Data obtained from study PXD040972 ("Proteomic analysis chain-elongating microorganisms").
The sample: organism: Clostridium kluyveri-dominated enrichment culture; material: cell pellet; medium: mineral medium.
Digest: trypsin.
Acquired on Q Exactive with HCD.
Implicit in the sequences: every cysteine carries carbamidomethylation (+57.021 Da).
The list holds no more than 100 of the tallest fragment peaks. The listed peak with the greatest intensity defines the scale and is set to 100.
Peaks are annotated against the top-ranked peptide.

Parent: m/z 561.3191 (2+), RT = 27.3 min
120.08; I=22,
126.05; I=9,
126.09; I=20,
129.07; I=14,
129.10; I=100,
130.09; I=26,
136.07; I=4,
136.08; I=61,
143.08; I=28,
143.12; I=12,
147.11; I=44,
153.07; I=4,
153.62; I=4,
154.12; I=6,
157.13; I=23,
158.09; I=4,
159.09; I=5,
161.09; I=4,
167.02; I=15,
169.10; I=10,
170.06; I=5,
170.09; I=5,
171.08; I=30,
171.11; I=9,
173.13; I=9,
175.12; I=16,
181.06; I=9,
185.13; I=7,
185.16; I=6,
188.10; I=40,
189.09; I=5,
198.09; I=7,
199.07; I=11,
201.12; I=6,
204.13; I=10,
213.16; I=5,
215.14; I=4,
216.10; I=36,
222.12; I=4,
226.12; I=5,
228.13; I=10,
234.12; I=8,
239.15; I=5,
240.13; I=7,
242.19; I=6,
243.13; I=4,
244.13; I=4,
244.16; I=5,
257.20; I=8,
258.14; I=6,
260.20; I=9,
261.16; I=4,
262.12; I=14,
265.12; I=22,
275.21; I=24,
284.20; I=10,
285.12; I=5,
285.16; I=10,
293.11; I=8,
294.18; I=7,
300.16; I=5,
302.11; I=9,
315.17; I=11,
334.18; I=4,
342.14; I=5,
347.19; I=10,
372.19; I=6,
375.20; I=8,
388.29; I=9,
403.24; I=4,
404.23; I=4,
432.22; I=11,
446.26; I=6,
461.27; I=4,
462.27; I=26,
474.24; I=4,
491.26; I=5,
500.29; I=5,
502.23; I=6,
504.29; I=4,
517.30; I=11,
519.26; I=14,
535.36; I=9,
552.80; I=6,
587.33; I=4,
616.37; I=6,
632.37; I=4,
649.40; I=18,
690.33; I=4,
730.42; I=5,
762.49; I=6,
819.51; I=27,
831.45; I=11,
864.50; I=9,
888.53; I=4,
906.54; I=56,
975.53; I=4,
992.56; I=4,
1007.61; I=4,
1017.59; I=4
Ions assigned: y1 = 147.11 | y2 = 275.21 | y3 = 388.29 | y4 = 535.36 | y5 = 649.40 | y6 = 762.49 | y7 = 819.51 | y8 = 906.54 | b2 = 216.10 | b9 = 975.53 | y1-H2O = 129.10 | y1-NH3 = 130.09 | y2-H2O = 257.20 | y5-NH3 = 632.37 | y8-H2O = 888.53 | b2-H2O = 198.09 | b2-NH3 = 199.07 | b3-H2O = 285.12 | b4-H2O = 342.14 | a2 = 188.10 | parent-NH3^2 = 552.80 | int SGI-H2O = 240.13 | int SGI = 258.14 | int GIN = 285.16 | int SGIN = 372.19 | int INF = 375.20 | int GINF = 432.22 | imm. F = 120.08
Best candidate: NTSGINFIKK
Est. probability: 0.99
Monoisotopic mass: 1120.6241 Da; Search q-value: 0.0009